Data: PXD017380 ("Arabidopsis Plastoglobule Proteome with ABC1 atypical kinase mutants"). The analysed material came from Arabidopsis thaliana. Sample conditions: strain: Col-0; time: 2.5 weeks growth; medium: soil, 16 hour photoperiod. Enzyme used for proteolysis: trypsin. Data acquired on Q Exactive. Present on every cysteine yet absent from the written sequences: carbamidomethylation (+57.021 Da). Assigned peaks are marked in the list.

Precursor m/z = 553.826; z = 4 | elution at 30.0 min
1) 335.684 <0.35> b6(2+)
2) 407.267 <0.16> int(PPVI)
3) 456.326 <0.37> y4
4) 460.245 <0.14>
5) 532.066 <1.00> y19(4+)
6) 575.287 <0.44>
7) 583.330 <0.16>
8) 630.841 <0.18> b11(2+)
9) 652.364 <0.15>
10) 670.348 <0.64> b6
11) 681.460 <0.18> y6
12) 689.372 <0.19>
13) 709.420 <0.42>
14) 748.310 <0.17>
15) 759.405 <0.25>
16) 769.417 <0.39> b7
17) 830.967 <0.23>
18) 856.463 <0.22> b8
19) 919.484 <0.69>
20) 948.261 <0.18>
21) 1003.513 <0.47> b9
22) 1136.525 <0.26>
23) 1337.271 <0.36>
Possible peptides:
#1 SPSRIEVSFKEGTLKPPVIK: 90%
Modifications: none
Formula: C101H170N26O29
Matched intensity: 52%
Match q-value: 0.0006
Source protein: Probable plastid-lipid-associated protein 3, chloroplastic (PAP3, O82291)